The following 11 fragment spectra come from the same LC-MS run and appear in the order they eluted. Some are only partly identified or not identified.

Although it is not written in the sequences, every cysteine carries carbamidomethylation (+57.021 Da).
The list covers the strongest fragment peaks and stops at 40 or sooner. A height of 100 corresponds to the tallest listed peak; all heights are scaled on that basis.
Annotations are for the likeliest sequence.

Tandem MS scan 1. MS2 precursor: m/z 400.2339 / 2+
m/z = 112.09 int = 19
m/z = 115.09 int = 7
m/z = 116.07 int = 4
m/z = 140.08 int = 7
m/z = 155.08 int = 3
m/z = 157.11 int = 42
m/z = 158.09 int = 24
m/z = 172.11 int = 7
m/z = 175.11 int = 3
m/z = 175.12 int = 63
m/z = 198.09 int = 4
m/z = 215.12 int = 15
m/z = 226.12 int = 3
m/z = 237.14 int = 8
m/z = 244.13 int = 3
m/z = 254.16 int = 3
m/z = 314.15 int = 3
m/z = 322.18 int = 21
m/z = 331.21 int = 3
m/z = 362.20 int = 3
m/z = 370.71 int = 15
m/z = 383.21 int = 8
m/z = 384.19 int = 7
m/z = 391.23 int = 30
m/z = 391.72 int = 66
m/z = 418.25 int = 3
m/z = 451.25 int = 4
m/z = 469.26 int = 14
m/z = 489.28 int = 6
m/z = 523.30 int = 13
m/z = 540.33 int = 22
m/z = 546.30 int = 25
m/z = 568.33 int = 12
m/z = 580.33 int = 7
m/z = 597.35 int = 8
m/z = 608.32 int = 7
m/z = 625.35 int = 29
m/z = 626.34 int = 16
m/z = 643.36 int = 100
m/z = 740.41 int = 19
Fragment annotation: 175.12 = y1 | 331.21 = y3 | 418.25 = y4 | 489.28 = y5 | 546.30 = y6 | 643.36 = y7 | 322.18 = y7^2 | 254.16 = b2 | 469.26 = b5 | 568.33 = b6 | 625.35 = b7 | 157.11 = y1-18 | 158.09 = y1-17 | 215.12 = y2-17 | 237.14 = b2-17 | 451.25 = b5-18 | 608.32 = b7-17 | 540.33 = a6 | 597.35 = a7 | 391.23 = p-18^2 | 391.72 = p-17^2 | 155.08 = int(PG) | 226.12 = int(PGA) | 244.13 = int(SVG) | 112.09 = R-17 immonium
Peptide: RPGASVGR
Chance of being right: 99%
Competing matches: none close
Precursor mass error: +9.0 ppm
Organism: Homo sapiens

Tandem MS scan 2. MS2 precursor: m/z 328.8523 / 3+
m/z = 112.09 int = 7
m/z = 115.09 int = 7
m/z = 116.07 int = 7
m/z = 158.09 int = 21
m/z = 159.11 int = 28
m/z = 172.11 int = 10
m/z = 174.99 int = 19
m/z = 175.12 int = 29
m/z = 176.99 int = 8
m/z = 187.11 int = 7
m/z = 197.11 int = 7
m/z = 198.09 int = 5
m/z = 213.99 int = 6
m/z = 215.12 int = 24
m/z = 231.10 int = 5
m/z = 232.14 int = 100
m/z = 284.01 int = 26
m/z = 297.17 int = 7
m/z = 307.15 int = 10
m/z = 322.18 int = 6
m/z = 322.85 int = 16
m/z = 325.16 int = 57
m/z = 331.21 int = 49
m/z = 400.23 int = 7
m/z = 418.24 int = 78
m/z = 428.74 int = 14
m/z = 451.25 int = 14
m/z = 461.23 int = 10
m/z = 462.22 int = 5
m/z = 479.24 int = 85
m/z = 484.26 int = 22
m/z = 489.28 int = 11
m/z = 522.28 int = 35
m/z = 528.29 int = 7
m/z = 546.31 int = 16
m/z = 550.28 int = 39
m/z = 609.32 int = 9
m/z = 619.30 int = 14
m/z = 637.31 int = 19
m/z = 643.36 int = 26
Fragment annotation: 175.12 = y1 | 232.14 = y2 | 331.21 = y3 | 418.24 = y4 | 489.28 = y5 | 546.31 = y6 | 643.36 = y7 | 322.18 = y7^2 | 400.23 = y8^2 | 428.74 = y9^2 | 215.12 = y2-17 | 528.29 = y6-18 | 325.16 = b3-17 | 479.24 = b5-17 | 550.28 = b6-17 | 637.31 = b7-17 | 158.09 = a2 | 322.85 = p-18^3 | 159.11 = int(SV-28) | 187.11 = int(SV) | 112.09 = R-17 immonium
Peptide: QGRPGASVGR
Chance of being right: 99%
Competing matches: none close
Precursor mass error: +9.1 ppm
Organism: Homo sapiens

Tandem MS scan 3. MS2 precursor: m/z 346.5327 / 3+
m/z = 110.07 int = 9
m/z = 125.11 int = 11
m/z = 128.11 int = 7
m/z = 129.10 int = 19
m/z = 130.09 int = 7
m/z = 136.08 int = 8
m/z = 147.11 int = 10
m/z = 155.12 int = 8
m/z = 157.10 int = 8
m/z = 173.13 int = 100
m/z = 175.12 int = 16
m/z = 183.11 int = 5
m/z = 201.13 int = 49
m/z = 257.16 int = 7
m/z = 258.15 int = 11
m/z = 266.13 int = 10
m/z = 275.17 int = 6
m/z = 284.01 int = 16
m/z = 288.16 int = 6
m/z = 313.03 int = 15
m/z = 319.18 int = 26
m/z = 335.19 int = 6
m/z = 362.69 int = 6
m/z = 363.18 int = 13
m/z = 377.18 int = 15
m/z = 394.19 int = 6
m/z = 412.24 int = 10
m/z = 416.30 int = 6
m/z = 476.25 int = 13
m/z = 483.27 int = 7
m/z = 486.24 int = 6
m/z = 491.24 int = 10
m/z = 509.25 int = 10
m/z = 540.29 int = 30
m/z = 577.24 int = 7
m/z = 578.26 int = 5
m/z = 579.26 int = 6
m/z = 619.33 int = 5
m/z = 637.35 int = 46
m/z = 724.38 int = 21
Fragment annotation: 147.11 = y1 | 275.17 = y2 | 412.24 = y3 | 483.27 = y4 | 540.29 = y5 | 637.35 = y6 | 319.18 = y6^2 | 724.38 = y7 | 362.69 = y7^2 | 201.13 = b2 | 129.10 = y1-18 | 130.09 = y1-17 | 257.16 = y2-18 | 258.15 = y2-17 | 183.11 = b2-18 | 173.13 = a2 | 266.13 = int(HQ) | 288.16 = int(SLS) | 363.18 = int(PGAH) | 394.19 = int(GAHQ) | 491.24 = int(PGAHQ) | 110.07 = H immonium
Peptide: LSLSPGAHQK
Chance of being right: 99%
Competing matches: none close
Precursor mass error: +9.4 ppm
Organism: Homo sapiens

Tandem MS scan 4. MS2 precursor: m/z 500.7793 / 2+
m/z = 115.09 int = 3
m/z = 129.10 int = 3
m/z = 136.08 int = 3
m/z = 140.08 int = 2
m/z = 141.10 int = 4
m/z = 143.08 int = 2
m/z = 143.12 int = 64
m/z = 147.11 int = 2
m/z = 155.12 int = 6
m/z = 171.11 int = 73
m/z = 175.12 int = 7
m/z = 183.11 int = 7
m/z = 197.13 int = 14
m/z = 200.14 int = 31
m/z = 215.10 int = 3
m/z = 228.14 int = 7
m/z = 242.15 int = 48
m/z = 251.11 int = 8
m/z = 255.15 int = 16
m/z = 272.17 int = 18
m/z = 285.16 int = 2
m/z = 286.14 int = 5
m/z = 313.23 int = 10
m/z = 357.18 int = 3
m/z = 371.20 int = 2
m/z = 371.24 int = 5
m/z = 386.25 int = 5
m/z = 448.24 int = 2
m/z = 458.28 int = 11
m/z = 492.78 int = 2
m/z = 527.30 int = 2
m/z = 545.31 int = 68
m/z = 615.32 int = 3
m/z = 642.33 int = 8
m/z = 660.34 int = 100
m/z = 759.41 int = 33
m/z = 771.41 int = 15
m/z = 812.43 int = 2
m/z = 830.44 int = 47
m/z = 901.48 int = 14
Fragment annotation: 175.12 = y1 | 272.17 = y2 | 371.24 = y3 | 458.28 = y4 | 545.31 = y5 | 660.34 = y6 | 759.41 = y7 | 830.44 = y8 | 901.48 = y9 | 171.11 = b2 | 242.15 = b3 | 255.15 = y2-17 | 527.30 = y5-18 | 642.33 = y6-18 | 371.20 = y7-18^2 | 812.43 = y8-18 | 143.12 = a2 | 115.09 = int(AA-28) | 143.08 = int(AA) | 197.13 = int(VP) | 215.10 = int(VD) | 286.14 = int(AVD) | 357.18 = int(AAVD)
Peptide: VAAVDSSVPR
Chance of being right: 99%
Competing matches: none close
Precursor mass error: +9.1 ppm
Organism: Homo sapiens

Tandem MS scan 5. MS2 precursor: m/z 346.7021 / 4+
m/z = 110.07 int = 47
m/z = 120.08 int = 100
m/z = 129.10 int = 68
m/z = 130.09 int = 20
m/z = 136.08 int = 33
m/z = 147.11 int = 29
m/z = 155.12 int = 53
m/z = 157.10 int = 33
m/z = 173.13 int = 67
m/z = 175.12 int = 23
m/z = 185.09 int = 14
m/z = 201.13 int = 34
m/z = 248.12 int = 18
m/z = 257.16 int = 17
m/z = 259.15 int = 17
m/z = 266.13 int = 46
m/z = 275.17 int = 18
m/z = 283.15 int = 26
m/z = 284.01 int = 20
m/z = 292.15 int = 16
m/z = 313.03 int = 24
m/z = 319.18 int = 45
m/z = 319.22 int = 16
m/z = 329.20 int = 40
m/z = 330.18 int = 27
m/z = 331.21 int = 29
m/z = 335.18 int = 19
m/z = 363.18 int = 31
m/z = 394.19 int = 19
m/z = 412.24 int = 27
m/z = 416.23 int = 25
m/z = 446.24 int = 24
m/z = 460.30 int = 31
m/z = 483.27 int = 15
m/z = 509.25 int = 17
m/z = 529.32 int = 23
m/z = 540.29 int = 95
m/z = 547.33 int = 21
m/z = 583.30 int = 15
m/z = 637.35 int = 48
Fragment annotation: 147.11 = y1 | 275.17 = y2 | 412.24 = y3 | 483.27 = y4 | 540.29 = y5 | 637.35 = y6 | 319.18 = y6^2 | 460.30 = b4 | 547.33 = b5 | 129.10 = y1-18 | 130.09 = y1-17 | 257.16 = y2-18 | 259.15 = b2-17 | 329.20 = b3-18 | 330.18 = b3-17 | 529.32 = b5-18 | 319.22 = a3 | 157.10 = int(SP-28) | 173.13 = int(LS-28) | 185.09 = int(SP) | 201.13 = int(LS) | 266.13 = int(HQ) | 363.18 = int(PGAH) | 394.19 = int(GAHQ) | 110.07 = H immonium | 120.08 = F immonium
Peptide: KFALSLSPGAHQK
Chance of being right: 99%
Competing matches: none close
Precursor mass error: +8.8 ppm
Organism: Homo sapiens

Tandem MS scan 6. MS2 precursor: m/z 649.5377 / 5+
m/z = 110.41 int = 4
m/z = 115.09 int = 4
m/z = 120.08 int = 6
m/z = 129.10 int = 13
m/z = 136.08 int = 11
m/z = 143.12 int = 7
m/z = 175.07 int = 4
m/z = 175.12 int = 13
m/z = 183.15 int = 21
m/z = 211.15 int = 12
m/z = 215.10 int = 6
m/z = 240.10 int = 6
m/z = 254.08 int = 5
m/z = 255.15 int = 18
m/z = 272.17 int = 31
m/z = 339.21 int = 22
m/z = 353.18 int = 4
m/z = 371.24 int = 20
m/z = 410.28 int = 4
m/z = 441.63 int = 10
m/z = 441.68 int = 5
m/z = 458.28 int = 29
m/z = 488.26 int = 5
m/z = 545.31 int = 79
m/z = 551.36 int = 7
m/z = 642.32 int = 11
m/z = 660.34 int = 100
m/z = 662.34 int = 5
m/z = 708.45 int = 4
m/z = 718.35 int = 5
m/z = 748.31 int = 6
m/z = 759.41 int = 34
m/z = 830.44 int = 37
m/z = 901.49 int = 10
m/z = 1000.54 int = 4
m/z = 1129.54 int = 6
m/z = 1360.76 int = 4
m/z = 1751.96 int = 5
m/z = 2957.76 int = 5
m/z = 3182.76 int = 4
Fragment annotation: 175.12 = y1 | 272.17 = y2 | 371.24 = y3 | 458.28 = y4 | 545.31 = y5 | 660.34 = y6 | 759.41 = y7 | 830.44 = y8 | 901.49 = y9 | 255.15 = y2-17 | 642.32 = y6-18 | 175.07 = int(SS) | 183.15 = int(PL-28) | 211.15 = int(PL) | 215.10 = int(VD) | 339.21 = int(PLQ) | 136.08 = Y immonium
Peptide: CQKYILKQQQEEAEKPLQVAAVDSSVPR as its M+1 isotope
Chance of being right: 25%
Competing matches: CQ[+0.9840]KYILKQQQEEAEKPLQVAAVDSSVPR 15%; CQKYILKQQQEEAEKPLQ[+0.9840]VAAVDSSVPR 15%; CQKYILKQ[+0.9840]QQEEAEKPLQVAAVDSSVPR 15%

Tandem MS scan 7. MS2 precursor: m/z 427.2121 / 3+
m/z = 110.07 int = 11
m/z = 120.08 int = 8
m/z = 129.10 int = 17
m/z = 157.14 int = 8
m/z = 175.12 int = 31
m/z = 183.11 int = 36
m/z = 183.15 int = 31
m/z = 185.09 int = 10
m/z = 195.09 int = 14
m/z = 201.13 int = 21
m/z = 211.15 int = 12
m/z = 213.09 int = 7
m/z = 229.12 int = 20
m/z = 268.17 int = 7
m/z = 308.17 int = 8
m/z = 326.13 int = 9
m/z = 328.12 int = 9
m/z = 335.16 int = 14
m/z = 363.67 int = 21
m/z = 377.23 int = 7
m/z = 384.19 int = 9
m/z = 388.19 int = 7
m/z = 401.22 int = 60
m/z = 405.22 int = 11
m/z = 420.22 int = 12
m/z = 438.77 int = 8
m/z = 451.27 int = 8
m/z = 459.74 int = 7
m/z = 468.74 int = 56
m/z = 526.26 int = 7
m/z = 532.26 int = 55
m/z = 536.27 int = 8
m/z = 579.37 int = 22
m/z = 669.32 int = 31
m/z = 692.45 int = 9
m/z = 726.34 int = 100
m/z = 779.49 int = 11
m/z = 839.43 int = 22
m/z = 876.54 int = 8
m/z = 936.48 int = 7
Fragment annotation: 175.12 = y1 | 401.22 = y3 | 532.26 = y4 | 669.32 = y5 | 335.16 = y5^2 | 726.34 = y6 | 363.67 = y6^2 | 839.43 = y7 | 420.22 = y7^2 | 936.48 = y8 | 468.74 = y8^2 | 526.26 = y9^2 | 229.12 = b2 | 384.19 = y3-17 | 459.74 = y8-18^2 | 201.13 = a2 | 183.15 = int(PL-28) | 185.09 = int(DP-28) | 195.09 = int(GH) | 211.15 = int(PL) | 213.09 = int(DP) | 268.17 = int(PLG) | 326.13 = int(GHM) | 328.12 = int(DDP) | 536.27 = int(PLGHM) | 110.07 = H immonium
Peptide: LDDPLGHMPER
Chance of being right: 99%
Competing matches: none close
Precursor mass error: +9.2 ppm
Organism: Homo sapiens

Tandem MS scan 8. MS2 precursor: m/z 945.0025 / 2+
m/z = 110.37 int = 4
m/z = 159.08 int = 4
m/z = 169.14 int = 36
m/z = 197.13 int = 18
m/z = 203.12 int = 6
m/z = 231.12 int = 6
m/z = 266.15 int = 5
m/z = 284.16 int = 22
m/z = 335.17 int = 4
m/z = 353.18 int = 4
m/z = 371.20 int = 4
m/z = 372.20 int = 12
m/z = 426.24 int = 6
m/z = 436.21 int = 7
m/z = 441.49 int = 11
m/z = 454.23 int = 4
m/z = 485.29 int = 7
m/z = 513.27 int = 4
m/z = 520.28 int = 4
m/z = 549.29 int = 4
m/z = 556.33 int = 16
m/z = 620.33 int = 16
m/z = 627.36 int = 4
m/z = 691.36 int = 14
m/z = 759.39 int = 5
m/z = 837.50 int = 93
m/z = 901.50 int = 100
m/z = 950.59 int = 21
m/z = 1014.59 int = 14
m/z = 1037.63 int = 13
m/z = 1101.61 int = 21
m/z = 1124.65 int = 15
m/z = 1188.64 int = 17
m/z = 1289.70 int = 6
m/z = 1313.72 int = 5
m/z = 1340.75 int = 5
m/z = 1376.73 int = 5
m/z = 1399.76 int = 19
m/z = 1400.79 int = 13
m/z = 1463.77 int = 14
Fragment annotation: 549.29 = y4 | 620.33 = y5 | 691.36 = y6 | 901.50 = y8 | 1014.59 = y9 | 1101.61 = y10 | 1188.64 = y11 | 1289.70 = y12 | 1376.73 = y13 | 1463.77 = y14 | 159.08 = b2 | 426.24 = b5 | 513.27 = b6 | 372.20 = y3-64 | 485.29 = y4-64 | 556.33 = y5-64 | 627.36 = y6-64 | 837.50 = y8-64 | 950.59 = y9-64 | 1124.65 = y11-64 | 1399.76 = y14-64 | 266.15 = int(PVS-18) | 284.16 = int(PVS) | 371.20 = int(PVSS)
Peptide: SAAPVSSTSSLPLAALNM[+15.9949]R
Chance of being right: 99%
Competing matches: none close
Precursor mass error: +9.5 ppm
Organism: Homo sapiens

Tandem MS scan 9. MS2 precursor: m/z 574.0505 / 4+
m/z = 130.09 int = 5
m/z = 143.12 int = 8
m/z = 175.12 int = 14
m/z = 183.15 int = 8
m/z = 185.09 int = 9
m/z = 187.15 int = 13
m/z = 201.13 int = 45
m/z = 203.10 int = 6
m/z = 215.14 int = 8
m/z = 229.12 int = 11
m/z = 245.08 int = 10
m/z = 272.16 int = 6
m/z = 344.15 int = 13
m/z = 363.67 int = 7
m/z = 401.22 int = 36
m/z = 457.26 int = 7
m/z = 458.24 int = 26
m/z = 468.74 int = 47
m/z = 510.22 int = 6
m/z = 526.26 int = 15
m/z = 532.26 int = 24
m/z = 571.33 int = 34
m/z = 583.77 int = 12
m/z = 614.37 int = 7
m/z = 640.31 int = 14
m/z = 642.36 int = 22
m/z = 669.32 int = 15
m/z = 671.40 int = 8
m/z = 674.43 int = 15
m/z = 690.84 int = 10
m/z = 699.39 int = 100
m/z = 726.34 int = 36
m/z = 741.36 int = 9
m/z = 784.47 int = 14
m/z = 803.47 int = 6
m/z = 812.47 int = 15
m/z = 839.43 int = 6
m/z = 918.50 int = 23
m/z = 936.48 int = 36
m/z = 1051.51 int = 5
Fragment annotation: 175.12 = y1 | 401.22 = y3 | 532.26 = y4 | 669.32 = y5 | 726.34 = y6 | 363.67 = y6^2 | 839.43 = y7 | 936.48 = y8 | 468.74 = y8^2 | 1051.51 = y9 | 526.26 = y9^2 | 583.77 = y10^2 | 640.31 = y11^2 | 690.84 = y12^2 | 741.36 = y13^2 | 458.24 = b4 | 571.33 = b5 | 642.36 = b6 | 699.39 = b7 | 812.47 = b8 | 457.26 = b9^2 | 614.37 = a6 | 784.47 = a8 | 185.09 = int(TT-18) | 187.15 = int(IT-28) | 201.13 = int(LD-28) | 203.10 = int(TT) | 215.14 = int(IT) | 229.12 = int(LD) | 272.16 = int(GIT) | 344.15 = int(LDD)
Peptide: RTAELAGITTLDDPLGHMPER
Chance of being right: 99%
Competing matches: none close
Precursor mass error: +8.6 ppm
Organism: Homo sapiens

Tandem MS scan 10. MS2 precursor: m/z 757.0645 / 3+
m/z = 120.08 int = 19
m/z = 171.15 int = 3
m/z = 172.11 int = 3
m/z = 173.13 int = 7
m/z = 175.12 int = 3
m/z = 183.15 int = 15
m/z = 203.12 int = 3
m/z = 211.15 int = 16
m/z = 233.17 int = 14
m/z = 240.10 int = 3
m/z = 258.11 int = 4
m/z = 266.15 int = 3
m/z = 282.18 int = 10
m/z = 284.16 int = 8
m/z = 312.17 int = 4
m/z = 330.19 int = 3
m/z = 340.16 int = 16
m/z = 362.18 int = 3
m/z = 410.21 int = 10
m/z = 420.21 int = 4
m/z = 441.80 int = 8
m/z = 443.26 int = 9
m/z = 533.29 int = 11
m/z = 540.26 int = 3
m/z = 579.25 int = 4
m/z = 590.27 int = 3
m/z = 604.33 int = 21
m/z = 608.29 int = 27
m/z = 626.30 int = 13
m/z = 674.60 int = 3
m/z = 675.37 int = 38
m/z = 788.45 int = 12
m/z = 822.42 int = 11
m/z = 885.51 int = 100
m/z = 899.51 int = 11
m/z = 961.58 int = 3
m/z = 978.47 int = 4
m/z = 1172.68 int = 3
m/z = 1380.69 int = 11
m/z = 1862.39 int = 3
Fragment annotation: 175.12 = y1 | 420.21 = y3 | 533.29 = y4 | 604.33 = y5 | 675.37 = y6 | 788.45 = y7 | 885.51 = y8 | 443.26 = y8^2 | 340.16 = b5 | 626.30 = b9 | 822.42 = b11 | 608.29 = b9-18 | 978.47 = b13-18 | 312.17 = a5 | 183.15 = int(LP-28) | 211.15 = int(LP) | 266.15 = int(PVS-18) | 282.18 = int(PLA) | 284.16 = int(PVS)
Peptide: GGPGAGSAAPVSSTSSLPLAALNMR
Chance of being right: 90%
Competing matches: none close
Precursor mass error: +8.1 ppm
Organism: Homo sapiens

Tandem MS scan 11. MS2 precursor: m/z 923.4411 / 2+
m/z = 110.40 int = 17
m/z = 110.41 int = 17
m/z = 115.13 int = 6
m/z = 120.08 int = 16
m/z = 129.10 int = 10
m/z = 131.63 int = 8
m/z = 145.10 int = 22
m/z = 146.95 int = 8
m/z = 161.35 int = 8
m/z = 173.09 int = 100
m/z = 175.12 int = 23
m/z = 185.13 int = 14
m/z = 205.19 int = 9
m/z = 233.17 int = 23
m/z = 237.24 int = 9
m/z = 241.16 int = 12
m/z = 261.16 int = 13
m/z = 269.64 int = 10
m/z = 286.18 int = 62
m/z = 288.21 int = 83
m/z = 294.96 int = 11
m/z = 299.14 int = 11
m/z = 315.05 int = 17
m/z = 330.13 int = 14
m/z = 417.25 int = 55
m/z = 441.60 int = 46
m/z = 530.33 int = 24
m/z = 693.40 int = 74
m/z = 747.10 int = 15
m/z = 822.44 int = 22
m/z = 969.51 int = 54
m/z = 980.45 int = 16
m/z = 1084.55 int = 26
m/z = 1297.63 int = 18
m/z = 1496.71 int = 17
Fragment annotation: 175.12 = y1 | 288.21 = y2 | 417.25 = y3 | 530.33 = y4 | 693.40 = y5 | 822.44 = y6 | 969.51 = y7 | 1084.55 = y8 | 173.09 = b2 | 286.18 = b3 | 145.10 = a2 | 185.13 = int(AL) | 330.13 = int(AEE) | 120.08 = F immonium
Peptide: TALAEEM[+15.9949]DFEYLEIR
Chance of being right: 99%
Competing matches: none close
Precursor mass error: +9.4 ppm
Organism: Homo sapiens

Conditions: The sample was taken from Homo sapiens. Frag. method: HCD.